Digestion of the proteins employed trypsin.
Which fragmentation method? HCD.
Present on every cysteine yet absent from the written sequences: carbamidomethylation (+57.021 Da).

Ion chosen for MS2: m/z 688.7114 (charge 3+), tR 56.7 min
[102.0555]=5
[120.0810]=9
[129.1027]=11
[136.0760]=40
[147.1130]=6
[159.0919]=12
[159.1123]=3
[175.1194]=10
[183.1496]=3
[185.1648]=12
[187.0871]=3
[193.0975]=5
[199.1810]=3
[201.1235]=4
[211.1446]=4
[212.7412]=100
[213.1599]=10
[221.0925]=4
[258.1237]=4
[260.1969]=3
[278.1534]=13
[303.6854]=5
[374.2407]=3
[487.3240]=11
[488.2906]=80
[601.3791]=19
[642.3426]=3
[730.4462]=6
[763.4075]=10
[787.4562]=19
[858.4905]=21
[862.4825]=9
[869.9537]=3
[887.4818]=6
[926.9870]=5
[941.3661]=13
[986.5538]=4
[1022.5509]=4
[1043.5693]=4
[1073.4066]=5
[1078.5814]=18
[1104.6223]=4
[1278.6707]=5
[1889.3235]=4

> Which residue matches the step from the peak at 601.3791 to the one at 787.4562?
Observed difference: 186.0771. Matching residue: tryptophan (W). Residue mass: 186.0793.

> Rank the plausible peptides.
{"KKEALETSVGYAWLPLMK": "secure"}

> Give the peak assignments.
imm. E = 102.0555; b2++ = 129.1027; imm. Y = 136.0760; y1 = 147.1130; imm. W = 159.0919; int(LP-CO) = 183.1496; int(GY-CO) = 193.0975; int(LP) = 211.1446; int(GY) = 221.0925; int(AW) = 258.1237; y2 = 278.1534; y4 = 488.2906; y5 = 601.3791; y6 = 787.4562; y7 = 858.4905; b8 = 887.4818; b9 = 986.5538; b10 = 1043.5693; y9 = 1078.5814

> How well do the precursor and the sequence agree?
Calculated m/z: 688.7115; error: -0.1 ppm.

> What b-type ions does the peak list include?
b2, b8, b9 and b10.

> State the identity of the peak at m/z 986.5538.
The signal at m/z 986.5538 corresponds to b9, namely the first 9 residues (KKEALETSV), charge 1+.

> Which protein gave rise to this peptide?
Dedicator of cytokinesis protein 10 (DOCK10, Q96BY6, Homo sapiens), residues 779 to 796.